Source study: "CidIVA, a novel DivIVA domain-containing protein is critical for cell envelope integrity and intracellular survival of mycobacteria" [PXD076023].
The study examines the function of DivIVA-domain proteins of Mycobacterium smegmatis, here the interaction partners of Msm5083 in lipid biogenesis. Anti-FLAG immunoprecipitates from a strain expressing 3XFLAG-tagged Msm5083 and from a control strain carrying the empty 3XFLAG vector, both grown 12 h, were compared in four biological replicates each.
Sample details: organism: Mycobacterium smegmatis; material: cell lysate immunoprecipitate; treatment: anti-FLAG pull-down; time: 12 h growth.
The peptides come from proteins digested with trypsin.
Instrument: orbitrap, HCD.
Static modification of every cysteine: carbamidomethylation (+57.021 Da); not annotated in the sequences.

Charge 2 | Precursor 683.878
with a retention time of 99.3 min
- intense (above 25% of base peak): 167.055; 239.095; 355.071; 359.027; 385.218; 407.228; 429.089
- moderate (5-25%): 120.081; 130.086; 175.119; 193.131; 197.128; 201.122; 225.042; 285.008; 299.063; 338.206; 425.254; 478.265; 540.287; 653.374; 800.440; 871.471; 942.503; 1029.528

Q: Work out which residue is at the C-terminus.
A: R = arginine.

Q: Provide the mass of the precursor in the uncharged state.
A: The expression (m/z − 1.00728) × 2 evaluates to 1365.741 Da.

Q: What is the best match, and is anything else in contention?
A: [Gln->pyro-Glu]-QLLSAAFIDHLR
Probability: 99%

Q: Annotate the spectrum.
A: 175.12 -> y1; 425.25 -> y3; 540.29 -> y4; 653.37 -> y5; 800.44 -> y6; 871.47 -> y7; 1029.53 -> y9; 338.21 -> b3; 942.50 -> b9; 407.23 -> b4-H2O; 478.27 -> b5-H2O; 197.13 -> a2; 120.08 -> imm(F)

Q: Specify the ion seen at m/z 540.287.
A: What appears at m/z 540.287 is y4, namely the last 4 residues (DHLR), charge 1+.

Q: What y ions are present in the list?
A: y1, y3, y4, y5, y6, y7 and y9.